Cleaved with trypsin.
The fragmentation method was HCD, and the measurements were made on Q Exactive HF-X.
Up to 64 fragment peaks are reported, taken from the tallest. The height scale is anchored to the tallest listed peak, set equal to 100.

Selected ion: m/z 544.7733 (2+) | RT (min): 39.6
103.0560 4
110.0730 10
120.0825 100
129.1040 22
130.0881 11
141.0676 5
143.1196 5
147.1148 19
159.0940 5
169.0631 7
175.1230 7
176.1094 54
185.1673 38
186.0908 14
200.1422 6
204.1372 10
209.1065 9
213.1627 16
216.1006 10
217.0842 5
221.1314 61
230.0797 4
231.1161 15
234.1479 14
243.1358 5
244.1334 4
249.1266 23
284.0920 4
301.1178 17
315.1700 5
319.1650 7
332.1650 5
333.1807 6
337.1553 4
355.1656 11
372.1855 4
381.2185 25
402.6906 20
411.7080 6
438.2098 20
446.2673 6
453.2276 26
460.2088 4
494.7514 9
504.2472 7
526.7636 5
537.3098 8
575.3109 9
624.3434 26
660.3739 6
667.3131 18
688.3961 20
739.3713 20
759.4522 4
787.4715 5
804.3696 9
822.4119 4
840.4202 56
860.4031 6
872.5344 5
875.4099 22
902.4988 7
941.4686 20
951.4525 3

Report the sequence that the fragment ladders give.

For the precursor at m/z 544.7733 in charge state 2+, the neutral mass is 1087.532 Da.

Here is the y series, read from the C-terminus and starting from water plus a proton (19.018):
y1 147.1148: +128.0970 = K
y2 234.1479: +87.0331 = S
y3 381.2185: +147.0706 = F
y(n) 537.3098: +156.0913 = a gap that could be R, or G + V
y(n) 624.3434: +87.0336 = S
y(n) 739.3713: +115.0279 = D
y(n) 840.4202: +101.0489 = T
y(n) 941.4686: +101.0484 = T
Final y -> MH+: 147.07 = F

Together the steps give FTTDS<gap 156.0913>FSK, with each open stretch written as its mass.

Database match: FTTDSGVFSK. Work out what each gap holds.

156.0913 Da is GV, whose residues add up to 156.090.
The peptide's calculated mass is 1087.519 Da.

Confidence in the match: confident, 99%
What each peak is:
120.0825,immonium F
129.1040,y1-H2O
130.0881,y1-NH3
147.1148,y1
217.0842,int. TD
221.1314,a2
231.1161,b2-H2O
234.1479,y2
244.1334,int. SGV
249.1266,b2
332.1650,b3-H2O
381.2185,y3
411.7080,y8-H2O++
537.3098,y5
624.3434,y6
739.3713,y7
822.4119,y8-H2O
840.4202,y8
941.4686,y9
Probably mixed in: ANDVIEIEGK [z=2] - b2 186.0908, y2 204.1372, b3 301.1178, y3 333.1807, y4 446.2673, y5 575.3109, y6 688.3961, y7 787.4715, y8 902.4988